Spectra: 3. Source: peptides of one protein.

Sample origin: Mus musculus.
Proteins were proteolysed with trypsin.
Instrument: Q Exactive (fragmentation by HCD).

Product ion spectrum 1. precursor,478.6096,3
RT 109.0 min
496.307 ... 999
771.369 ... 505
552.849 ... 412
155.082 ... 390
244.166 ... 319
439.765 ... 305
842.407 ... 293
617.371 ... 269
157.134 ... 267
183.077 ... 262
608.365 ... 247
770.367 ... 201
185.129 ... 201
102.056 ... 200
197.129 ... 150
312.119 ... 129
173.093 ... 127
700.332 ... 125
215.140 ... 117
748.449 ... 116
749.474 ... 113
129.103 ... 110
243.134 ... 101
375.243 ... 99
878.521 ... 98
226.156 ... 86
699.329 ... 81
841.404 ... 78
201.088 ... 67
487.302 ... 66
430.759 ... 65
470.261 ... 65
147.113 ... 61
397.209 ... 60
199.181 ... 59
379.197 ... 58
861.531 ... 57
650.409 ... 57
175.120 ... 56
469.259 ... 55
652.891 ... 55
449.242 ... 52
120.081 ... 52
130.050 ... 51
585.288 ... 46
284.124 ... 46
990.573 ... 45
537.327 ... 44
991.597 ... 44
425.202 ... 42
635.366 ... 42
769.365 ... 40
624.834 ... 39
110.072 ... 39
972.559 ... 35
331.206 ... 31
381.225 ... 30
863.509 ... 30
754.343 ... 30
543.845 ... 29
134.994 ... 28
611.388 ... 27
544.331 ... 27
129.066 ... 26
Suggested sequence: EAEILEVLRHPK
How sure: near certain
Explained peaks: {"y1": 147.113, "y2": 244.166, "y3": 381.225, "y4": 537.327, "y5": 650.409, "y6": 749.474, "y6 2+": 375.243, "y7": 878.521, "y7 2+": 439.765, "y8": 991.597, "y8 2+": 496.307, "y9 2+": 552.849, "y10 2+": 617.371, "y11 2+": 652.891, "b2": 201.088, "y1-H2O": 129.103, "y2-H2O": 226.156, "y7-H2O 2+": 430.759, "y8-H2O 2+": 487.302, "y9-H2O 2+": 543.845, "y9-NH3 2+": 544.331, "y10-H2O 2+": 608.365, "b2-H2O": 183.077, "b3-H2O": 312.119, "b4-H2O": 425.202, "a1": 102.056, "a2": 173.093, "int. EI-CO": 215.140, "int. EI": 243.134, "imm. H": 110.072}

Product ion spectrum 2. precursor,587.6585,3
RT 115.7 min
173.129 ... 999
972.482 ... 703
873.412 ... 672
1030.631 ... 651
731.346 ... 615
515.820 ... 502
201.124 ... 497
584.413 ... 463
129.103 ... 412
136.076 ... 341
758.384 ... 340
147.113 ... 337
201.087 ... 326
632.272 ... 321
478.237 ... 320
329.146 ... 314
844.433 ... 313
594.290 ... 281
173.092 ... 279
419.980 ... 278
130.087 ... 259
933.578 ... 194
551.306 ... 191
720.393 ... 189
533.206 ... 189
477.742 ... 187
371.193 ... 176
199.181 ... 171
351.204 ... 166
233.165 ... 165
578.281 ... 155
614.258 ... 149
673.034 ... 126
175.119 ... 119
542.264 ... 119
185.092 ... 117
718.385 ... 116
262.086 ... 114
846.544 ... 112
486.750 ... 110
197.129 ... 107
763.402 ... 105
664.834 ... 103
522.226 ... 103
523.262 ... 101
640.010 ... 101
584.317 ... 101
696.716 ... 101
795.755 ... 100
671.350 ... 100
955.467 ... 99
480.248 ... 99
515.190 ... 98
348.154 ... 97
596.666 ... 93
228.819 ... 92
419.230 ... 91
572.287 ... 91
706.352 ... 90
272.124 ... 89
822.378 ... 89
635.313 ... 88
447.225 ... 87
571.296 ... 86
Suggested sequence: TC[Carbamidomethyl]AEAVVPSYVPIVKK
How sure: near certain
Explained peaks: {"y1": 147.113, "y5": 584.413, "y7": 846.544, "y8": 933.578, "y9": 1030.631, "y9 2+": 515.820, "b2": 262.086, "b5": 533.206, "b6": 632.272, "b7": 731.346, "y1-H2O": 129.103, "y1-NH3": 130.087, "b5-H2O": 515.190, "b6-H2O": 614.258, "int. AEA": 272.124, "int. PSY": 348.154, "int. AEAV": 371.193, "int. VPSY": 447.225, "imm. Y": 136.076}

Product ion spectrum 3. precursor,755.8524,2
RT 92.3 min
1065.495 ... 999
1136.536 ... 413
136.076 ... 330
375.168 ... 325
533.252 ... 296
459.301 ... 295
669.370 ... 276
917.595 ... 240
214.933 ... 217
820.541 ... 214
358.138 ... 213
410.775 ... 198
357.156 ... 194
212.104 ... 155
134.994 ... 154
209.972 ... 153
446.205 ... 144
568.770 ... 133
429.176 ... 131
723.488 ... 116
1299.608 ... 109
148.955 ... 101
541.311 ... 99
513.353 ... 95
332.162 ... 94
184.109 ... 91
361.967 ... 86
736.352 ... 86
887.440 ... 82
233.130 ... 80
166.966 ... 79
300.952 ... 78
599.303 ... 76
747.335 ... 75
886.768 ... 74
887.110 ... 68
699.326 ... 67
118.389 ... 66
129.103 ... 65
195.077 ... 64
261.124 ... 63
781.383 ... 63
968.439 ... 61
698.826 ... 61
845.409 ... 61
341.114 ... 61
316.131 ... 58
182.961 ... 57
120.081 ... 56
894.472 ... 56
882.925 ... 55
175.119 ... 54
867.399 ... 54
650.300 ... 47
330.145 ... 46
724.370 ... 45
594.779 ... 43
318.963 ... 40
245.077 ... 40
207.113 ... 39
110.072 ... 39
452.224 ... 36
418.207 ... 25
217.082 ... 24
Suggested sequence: NPYAPTMHFNYR
How sure: near certain
Explained peaks: {"y1": 175.119, "y3": 452.224, "y4": 599.303, "y5": 736.352, "y6": 867.399, "y7": 968.439, "y8": 1065.495, "y8 2+": 533.252, "y9": 1136.536, "y9 2+": 568.770, "y10": 1299.608, "y10 2+": 650.300, "y11 2+": 698.826, "b2": 212.104, "b3": 375.168, "b4": 446.205, "b2-NH3": 195.077, "b3-H2O": 357.156, "b3-NH3": 358.138, "b4-NH3": 429.176, "a2": 184.109, "a4": 418.207, "p-NH3 2+": 747.335, "int. PY-CO": 233.130, "int. PY": 261.124, "int. PYA": 332.162, "imm. H": 110.072, "imm. F": 120.081, "imm. Y": 136.076, "y11 2+ 13C": 699.326}

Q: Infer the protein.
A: Oxygen-dependent coproporphyrinogen-III oxidase, mitochondrial (Cpox, P36552).

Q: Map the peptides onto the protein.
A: NPYAPTMHFNYR (240-251), TCAEAVVPSYVPIVKK (345-360), EAEILEVLRHPK (428-439).

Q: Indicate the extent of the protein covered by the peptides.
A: 9% of the protein: 40 of 443 residues.